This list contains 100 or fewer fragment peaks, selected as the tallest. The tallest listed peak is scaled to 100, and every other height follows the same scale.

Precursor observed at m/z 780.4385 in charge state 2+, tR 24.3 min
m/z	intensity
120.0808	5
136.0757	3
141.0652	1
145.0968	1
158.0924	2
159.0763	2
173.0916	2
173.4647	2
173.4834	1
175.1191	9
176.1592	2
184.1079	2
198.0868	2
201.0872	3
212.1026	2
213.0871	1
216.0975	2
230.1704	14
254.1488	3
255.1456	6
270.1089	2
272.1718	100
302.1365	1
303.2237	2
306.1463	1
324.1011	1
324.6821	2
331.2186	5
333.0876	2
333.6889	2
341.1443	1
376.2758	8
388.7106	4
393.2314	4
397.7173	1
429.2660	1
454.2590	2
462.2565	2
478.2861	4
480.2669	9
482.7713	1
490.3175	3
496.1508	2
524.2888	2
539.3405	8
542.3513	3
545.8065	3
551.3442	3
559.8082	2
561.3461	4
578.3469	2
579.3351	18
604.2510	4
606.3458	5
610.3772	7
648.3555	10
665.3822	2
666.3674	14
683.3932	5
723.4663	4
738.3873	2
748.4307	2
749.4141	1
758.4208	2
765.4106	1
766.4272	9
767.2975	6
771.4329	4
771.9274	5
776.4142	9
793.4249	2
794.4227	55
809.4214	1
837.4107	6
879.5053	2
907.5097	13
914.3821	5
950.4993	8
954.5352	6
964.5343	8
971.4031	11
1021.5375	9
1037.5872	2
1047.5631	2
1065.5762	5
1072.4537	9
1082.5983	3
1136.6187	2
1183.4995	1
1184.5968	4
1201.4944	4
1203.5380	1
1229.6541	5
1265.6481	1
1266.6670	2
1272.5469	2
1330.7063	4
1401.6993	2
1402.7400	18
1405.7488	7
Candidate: (tmt)-TFQC(cam)ALAYK(tmt)
ID confidence: 99%
Not ruled out: none close
Modified residues: a TMT 6/10/11-plex tag on the N-terminus, carbamidomethylation on C4 and a TMT 6/10/11-plex tag on K9; Chemical formula: C66[13C]8H116N14[15N]2O18S; Calculated mass: 1558.8583 Da; Intensity explained: 21%; Cleavages seen: 7 of 8; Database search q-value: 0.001; Residues whose order the peaks leave open: C4-A5
Assignments: cleaved tag at 230.1704, b7+ at 1021.5375, b6+ at 950.4993, y2+ at 539.3405, y1+ at 376.2758, y3+ at 610.3772, b5+ at 837.4107, y6+ at 954.5352, precursor-NH3++ at 771.9274, b1+ at 331.2186, b3+ at 606.3458, imm(F) at 120.0808, y8+ at 1229.6541, y4+ at 723.4663, precursor-H2O++ at 771.4329, b2+ at 478.2861, b8+ at 1184.5968, imm(Y) at 136.0757, y7+ at 1082.5983, a3+ at 578.3469, a1+ at 303.2237, a5+ at 809.4214

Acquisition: Sample source (organism): Chlamydomonas reinhardtii. Conditions of this sample: material: extracellular vesicles from culture medium. Protease used: trypsin. How were the spectra acquired? On Orbitrap Fusion, using HCD.